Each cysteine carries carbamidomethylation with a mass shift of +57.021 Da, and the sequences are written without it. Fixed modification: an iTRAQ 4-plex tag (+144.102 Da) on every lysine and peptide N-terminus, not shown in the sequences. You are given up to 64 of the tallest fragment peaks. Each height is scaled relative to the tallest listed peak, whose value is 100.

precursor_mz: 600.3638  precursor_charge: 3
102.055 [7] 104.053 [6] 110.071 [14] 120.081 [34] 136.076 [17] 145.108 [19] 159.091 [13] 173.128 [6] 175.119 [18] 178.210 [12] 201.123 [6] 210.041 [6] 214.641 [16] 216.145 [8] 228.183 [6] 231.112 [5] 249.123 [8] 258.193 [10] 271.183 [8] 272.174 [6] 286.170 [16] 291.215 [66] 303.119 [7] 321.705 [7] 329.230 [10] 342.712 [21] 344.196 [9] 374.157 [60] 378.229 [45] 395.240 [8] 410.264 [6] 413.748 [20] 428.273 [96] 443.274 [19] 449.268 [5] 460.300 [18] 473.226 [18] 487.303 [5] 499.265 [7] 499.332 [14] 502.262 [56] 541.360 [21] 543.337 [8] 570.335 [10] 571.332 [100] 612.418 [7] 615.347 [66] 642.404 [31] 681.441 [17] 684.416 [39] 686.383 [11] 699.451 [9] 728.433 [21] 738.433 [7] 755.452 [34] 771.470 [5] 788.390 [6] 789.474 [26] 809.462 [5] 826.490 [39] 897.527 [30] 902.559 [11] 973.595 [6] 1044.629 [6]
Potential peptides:
  AINQIAAALFTIHK	very high
Modified residues: only the fixed ones | Molecular formula: C78[13C]6H139N21[15N]2O20 | Calculated mass: 1798.0709 Da | Error: -0.7 ppm | Intensity explained: 56% | Cleavages seen: 13 of 13 | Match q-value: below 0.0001 | Protein: Nck-associated protein 1 (Nckap1, P28660) | Position in protein: 1035-1048 | Organism: Mus musculus
Fragment ions: imm. H = 110.07, imm. F = 120.08, intact tag = 145.11, y2++ = 214.64, b1 = 216.15, int FT-H2O = 231.11, int FT = 249.12, y3++ = 271.18, y1 = 291.22, y4++ = 321.71, b2 = 329.23, y5++ = 395.24, y2-H2O = 410.26, y2 = 428.27, b3 = 443.27, y7++ = 487.30, int FTIH = 499.27, y3 = 541.36, a4 = 543.34, b4 = 571.33, y4 = 642.40, b5 = 684.42, b6-NH3 = 738.43, b6 = 755.45, y5-H2O = 771.47, y5 = 789.47, b7-NH3 = 809.46, b7 = 826.49, b8 = 897.53, y6 = 902.56, y7 = 973.60, y8 = 1044.63

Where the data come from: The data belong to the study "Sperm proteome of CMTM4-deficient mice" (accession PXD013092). Sample: Mus musculus. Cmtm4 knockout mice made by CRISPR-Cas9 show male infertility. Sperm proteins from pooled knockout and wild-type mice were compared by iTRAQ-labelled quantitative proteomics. Conditions of this sample: material: sperm; itraq mix: Cmtm4 knockout and wild type. The protein sample was treated with trypsin for digestion. Instrument used: Q Exactive.